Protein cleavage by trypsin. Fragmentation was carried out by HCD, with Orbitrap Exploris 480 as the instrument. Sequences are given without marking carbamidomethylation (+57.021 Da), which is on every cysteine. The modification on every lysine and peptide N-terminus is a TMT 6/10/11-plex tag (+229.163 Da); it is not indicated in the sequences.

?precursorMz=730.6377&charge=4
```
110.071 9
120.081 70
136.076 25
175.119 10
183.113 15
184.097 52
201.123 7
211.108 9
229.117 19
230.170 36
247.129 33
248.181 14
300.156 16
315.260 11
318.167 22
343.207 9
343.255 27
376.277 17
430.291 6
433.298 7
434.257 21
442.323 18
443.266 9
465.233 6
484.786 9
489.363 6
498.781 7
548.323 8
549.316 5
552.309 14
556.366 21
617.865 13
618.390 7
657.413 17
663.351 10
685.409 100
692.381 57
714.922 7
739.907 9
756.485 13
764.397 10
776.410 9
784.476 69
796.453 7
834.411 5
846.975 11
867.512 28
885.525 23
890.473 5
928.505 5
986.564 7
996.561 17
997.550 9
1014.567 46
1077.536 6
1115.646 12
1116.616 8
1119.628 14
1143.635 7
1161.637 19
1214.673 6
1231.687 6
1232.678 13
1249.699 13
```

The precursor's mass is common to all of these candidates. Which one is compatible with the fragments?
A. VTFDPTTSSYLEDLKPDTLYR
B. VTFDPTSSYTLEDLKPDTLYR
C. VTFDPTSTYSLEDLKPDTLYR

(B)
b and y ion matches: 9 for A, 11 for B and 9 for C.

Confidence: 0.99
Marked peaks: 120.081 imm F; 136.076 imm Y; 175.119 y1; 230.170 tag ion; 430.291 b2; 465.233 internal SYTL; 552.309 y4; 617.865 y8^2; 692.381 b4; 739.907 y10^2; 764.397 y6; 796.453 y11^2; 846.975 y12^2; 890.473 b6; 928.505 y13^2